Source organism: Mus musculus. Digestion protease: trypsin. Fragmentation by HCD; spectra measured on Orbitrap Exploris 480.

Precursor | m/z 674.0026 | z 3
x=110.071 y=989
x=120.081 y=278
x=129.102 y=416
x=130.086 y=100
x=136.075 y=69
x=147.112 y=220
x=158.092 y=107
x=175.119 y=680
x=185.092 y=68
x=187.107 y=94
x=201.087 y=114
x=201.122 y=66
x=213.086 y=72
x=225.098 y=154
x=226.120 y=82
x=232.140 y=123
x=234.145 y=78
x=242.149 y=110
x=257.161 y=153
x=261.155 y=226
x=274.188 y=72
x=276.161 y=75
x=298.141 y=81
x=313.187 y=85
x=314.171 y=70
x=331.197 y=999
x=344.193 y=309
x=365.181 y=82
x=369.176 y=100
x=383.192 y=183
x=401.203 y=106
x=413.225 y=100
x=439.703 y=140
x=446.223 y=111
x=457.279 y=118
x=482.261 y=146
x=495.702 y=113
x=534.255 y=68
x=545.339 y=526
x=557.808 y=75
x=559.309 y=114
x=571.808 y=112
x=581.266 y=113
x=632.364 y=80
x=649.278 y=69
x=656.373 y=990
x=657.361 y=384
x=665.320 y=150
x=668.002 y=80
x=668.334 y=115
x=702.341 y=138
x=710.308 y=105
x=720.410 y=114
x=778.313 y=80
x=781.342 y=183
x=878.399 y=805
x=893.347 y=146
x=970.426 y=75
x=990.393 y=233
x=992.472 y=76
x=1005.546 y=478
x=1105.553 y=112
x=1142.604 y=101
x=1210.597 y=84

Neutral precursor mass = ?
Computed: 2018.986 Da. Method: (m/z − 1.00728) × 3.

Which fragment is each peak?
ion	m/z
imm. H	110.071
imm. Y	136.075
y1-NH3	158.092
y1	175.119
y2	232.140
int(PAE)	298.141
b3	413.225
y8²⁺	439.703
b10²⁺	571.808
y5	581.266
parent-H2O³⁺	668.002
parent-NH3³⁺	668.334
y6	710.308
b6	720.410
y7	781.342
y8	878.399
b9	1005.546
b10	1142.604

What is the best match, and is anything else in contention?
QRQPPLLGDHPAEYGEGR (high)

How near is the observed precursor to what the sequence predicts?
Compared with the calculated m/z (674.0047), the error amounts to -3.1 ppm.

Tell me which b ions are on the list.
b3, b6, b9 and b10.

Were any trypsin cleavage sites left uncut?
1: after R2.

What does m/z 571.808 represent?
m/z 571.808, ion b10²⁺, the first 10 residues (QRQPPLLGDH), charge 2+.